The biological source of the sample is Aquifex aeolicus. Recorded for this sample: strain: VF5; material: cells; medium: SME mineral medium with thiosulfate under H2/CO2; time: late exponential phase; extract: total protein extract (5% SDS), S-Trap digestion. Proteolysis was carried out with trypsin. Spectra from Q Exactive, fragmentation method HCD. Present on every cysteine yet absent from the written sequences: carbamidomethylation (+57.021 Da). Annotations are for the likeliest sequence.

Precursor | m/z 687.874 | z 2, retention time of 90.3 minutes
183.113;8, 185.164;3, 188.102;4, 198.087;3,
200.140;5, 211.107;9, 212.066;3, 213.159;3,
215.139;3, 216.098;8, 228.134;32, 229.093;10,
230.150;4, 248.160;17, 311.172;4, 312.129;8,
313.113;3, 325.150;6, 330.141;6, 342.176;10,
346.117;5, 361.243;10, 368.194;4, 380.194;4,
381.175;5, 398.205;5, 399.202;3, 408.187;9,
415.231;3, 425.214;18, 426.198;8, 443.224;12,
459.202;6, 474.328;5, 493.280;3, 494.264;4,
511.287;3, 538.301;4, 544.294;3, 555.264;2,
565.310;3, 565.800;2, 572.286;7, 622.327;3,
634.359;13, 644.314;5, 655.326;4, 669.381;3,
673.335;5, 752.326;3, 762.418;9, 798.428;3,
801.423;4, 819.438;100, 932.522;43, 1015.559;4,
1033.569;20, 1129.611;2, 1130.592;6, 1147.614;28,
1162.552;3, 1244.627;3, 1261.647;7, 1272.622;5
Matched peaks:
248.160 → y2
361.243 → y3
474.328 → y4
634.359 → y5
762.418 → y6
819.438 → y7
932.522 → y8
1033.569 → y9
1147.614 → y10
1261.647 → y11
228.134 → b2
342.176 → b3
443.224 → b4
230.150 → y2-H2O
801.423 → y7-H2O
1015.559 → y9-H2O
1129.611 → y10-H2O
1130.592 → y10-NH3
565.800 → y10-NH3++
1244.627 → y11-NH3
622.327 → y11-H2O++
211.107 → b2-NH3
325.150 → b3-NH3
425.214 → b4-H2O
426.198 → b4-NH3
538.301 → b5-H2O
200.140 → a2
415.231 → a4
188.102 → internal NT-CO
198.087 → internal NT-H2O
215.139 → internal TI
216.098 → internal NT
229.093 → internal NN
312.129 → internal NNT-H2O
330.141 → internal NNT
346.117 → internal GQC
459.202 → internal IGQC
Match: INNTIGQCLLTK [99%]
Modifications: only the fixed ones
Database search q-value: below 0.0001
Protein match: Tryptophan synthase beta chain 1 (trpB1, O66923)
Position in protein: 91-102
Measured neutral mass: 1373.733 Da
Order not fixed by the main ion series: T11-K12